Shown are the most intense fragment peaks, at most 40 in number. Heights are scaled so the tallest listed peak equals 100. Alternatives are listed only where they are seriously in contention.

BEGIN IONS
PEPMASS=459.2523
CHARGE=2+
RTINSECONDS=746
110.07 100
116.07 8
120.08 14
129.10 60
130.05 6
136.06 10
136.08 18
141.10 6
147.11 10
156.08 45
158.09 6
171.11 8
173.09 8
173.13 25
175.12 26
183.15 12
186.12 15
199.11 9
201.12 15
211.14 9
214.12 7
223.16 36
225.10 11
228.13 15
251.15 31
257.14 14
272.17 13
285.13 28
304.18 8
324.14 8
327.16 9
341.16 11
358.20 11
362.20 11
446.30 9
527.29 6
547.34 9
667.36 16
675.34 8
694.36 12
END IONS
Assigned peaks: none made
Top candidate: unknown

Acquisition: Cleavage enzyme: trypsin. Mass spectrometer: Q Exactive. Fragmentation method: HCD.